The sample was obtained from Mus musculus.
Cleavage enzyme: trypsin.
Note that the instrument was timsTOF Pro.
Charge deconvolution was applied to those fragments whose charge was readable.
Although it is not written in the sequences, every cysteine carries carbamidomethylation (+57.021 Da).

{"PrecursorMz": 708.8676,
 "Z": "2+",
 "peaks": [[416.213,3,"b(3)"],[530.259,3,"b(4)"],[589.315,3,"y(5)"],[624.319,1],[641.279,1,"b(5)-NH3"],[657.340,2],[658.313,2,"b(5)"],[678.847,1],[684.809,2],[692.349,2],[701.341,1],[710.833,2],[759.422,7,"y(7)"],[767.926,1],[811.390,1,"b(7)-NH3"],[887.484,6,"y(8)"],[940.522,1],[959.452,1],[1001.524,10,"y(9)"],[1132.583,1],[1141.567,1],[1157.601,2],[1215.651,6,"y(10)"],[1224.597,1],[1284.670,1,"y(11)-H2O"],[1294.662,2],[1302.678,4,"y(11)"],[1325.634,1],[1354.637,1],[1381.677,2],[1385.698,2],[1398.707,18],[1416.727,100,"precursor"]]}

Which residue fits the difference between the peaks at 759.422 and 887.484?
The interval measures 128.062 and matches glutamine (Q), residue mass 128.059.

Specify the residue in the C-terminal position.
K = lysine.

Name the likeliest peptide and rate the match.
NSK[hydroxyisobutyryl]NQGIEEALK, 90%

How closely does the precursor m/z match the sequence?
Calc. m/z 708.8701, error -3.5 ppm.

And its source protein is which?
Vinculin (Vcl, Q64727), residues 217 to 228.

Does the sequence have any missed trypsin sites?
No.